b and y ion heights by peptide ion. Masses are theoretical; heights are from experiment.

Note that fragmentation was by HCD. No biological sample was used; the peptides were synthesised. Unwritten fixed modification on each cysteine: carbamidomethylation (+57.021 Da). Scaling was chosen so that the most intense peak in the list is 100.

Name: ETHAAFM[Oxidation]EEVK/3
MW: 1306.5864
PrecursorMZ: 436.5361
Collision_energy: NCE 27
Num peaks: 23
147.113 41 y_1
231.098 2 b_2
246.181 54 y_2
255.619 2 b_5²⁺
326.155 9 y_5²⁺
329.153 1 b_6²⁺
368.156 6 b_3
375.224 15 y_3
399.689 14 y_6²⁺
402.671 2 b_7²⁺
439.194 12 b_4
467.192 2 b_8²⁺
504.266 100 y_4
510.231 33 b_5
539.255 5 y_9²⁺
589.779 5 y_10²⁺
651.302 64 y_5
657.299 36 b_6
798.370 7 y_6
804.334 5 b_7
869.407 2 y_7
933.377 2 b_8
940.444 1 y_8

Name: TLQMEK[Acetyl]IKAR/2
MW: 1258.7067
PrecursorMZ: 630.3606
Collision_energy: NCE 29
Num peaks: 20
175.119 13 y_1
215.139 31 b_2
246.156 18 y_2
343.198 25 b_3
374.251 21 y_3
393.745 1 y_6²⁺
459.266 9 y_7²⁺
474.238 4 b_4
487.335 17 y_4
523.295 78 y_8²⁺
579.837 27 y_9²⁺
603.281 3 b_5
657.441 27 y_5
773.386 7 b_6
786.483 50 y_6
886.470 4 b_7
917.524 100 y_7
1045.582 79 y_8
1085.602 2 b_9
1158.666 1 y_9

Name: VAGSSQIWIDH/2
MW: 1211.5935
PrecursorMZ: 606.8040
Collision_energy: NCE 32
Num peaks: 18
156.077 48 y_1
171.113 71 b_2
228.134 21 b_3
271.104 59 y_2
315.166 6 b_4
384.188 46 y_3
449.725 1 y_7²⁺
530.257 5 b_6
557.270 4 y_10²⁺
570.267 100 y_4
643.341 3 b_7
683.351 50 y_5
811.410 13 y_6
829.420 1 b_8
898.442 34 y_7
985.474 14 y_8
1042.495 95 y_9
1113.532 46 y_10

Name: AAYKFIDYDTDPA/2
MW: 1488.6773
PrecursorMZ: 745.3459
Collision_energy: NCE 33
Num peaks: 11
143.081 2 b_2
187.108 100 y_2
302.135 7 y_3
306.145 3 b_3
434.240 5 b_4
581.308 11 b_5
694.392 9 b_6
809.419 7 b_7
972.483 2 b_8
1087.510 2 b_9
1303.584 5 b_11

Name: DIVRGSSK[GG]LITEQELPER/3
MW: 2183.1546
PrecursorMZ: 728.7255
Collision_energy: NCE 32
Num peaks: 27
175.119 14 y_1
229.118 9 b_2
304.162 2 y_2
386.203 1 y_6²⁺
401.214 37 y_3
479.259 5 b_8²⁺
484.288 6 b_4
514.298 27 y_4
535.801 8 b_9²⁺
541.309 3 b_5
592.343 2 b_10²⁺
628.341 11 b_6
642.867 2 b_11²⁺
643.341 25 y_5
707.388 1 b_12²⁺
715.373 16 b_7
771.400 37 y_6
835.939 1 b_14²⁺
900.442 40 y_7
957.511 25 b_8
978.529 3 y_16²⁺
1001.490 100 y_8
1070.595 25 b_9
1114.574 29 y_9
1183.679 8 b_10
1227.658 7 y_10
1413.770 2 b_12

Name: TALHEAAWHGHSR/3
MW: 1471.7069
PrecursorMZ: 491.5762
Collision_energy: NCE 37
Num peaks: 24
173.092 31 b_2
175.119 12 y_1
200.109 3 y_3²⁺
228.619 4 y_4²⁺
262.151 11 y_2
297.149 34 y_5²⁺
390.188 7 y_6²⁺
399.210 18 y_3
423.235 6 b_4
425.707 5 y_7²⁺
456.231 100 y_4
461.226 10 y_8²⁺
525.747 15 y_9²⁺
552.278 8 b_5
593.290 53 y_5
594.276 30 y_10²⁺
623.315 10 b_6
650.818 3 y_11²⁺
694.352 11 b_7
779.370 18 y_6
850.407 15 y_7
880.431 1 b_8
921.444 27 y_8
1050.486 19 y_9

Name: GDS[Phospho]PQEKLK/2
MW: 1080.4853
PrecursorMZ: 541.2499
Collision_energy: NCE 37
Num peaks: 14
147.113 72 y_1
173.056 15 b_2
260.197 37 y_2
340.054 19 b_3
371.727 90 y_6²⁺
388.292 31 y_3
455.226 10 y_7²⁺
517.334 57 y_4
565.165 2 b_5
645.393 34 y_5
694.208 2 b_6
742.446 100 y_6
909.444 2 y_7
935.387 2 b_8

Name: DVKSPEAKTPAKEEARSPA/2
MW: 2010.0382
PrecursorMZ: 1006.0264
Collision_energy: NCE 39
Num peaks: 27
187.108 36 y_2
215.103 5 b_2
274.140 3 y_3
343.198 16 b_3
430.230 47 b_4
501.278 30 y_5
527.282 12 b_5
528.278 6 y_10²⁺
578.801 3 y_11²⁺
630.321 16 y_6
656.325 4 b_6
678.367 7 y_13²⁺
727.362 3 b_7
759.363 10 y_7
791.415 20 y_15²⁺
834.931 13 y_16²⁺
855.457 3 b_8
869.460 3 b_16²⁺
887.458 9 y_8
898.979 7 y_17²⁺
948.513 4 y_18²⁺
958.495 7 y_9
1055.548 100 y_10
1156.596 38 y_11
1284.691 18 y_12
1355.728 12 y_13
1581.812 9 b_15

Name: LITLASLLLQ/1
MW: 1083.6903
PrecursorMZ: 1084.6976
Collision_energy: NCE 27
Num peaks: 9
147.076 11 y_1
227.175 17 b_2
260.160 27 y_2
328.223 23 b_3
441.307 17 b_4
512.344 34 b_5
599.376 89 b_6
712.460 100 b_7
825.544 58 b_8

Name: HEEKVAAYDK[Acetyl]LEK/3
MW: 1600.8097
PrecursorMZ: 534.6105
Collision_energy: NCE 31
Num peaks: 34
147.113 25 y_1
262.627 4 b_4²⁺
267.109 41 b_2
276.155 16 y_2
312.161 39 b_5²⁺
347.680 45 b_6²⁺
383.198 22 b_7²⁺
389.239 16 y_3
396.151 18 b_3
419.221 20 y_6²⁺
454.740 6 y_7²⁺
464.730 7 b_8²⁺
490.258 5 y_8²⁺
522.243 18 b_9²⁺
524.246 48 b_4
539.793 2 y_9²⁺
559.345 37 y_4
603.840 6 y_10²⁺
607.296 24 b_10²⁺
623.315 17 b_5
663.838 9 b_11²⁺
668.361 6 y_11²⁺
674.372 71 y_5
694.352 14 b_6
728.359 8 b_12²⁺
732.883 12 y_12²⁺
765.389 11 b_7
837.435 100 y_6
908.472 85 y_7
928.452 3 b_8
979.509 68 y_8
1043.479 4 b_9
1078.578 10 y_9
1213.585 2 b_10

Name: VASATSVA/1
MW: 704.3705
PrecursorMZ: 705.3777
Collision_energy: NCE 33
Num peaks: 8
171.113 81 b_2
189.123 48 y_2
258.145 100 b_3
276.155 15 y_3
329.182 31 b_4
377.203 21 y_4
430.230 50 b_5
517.262 42 b_6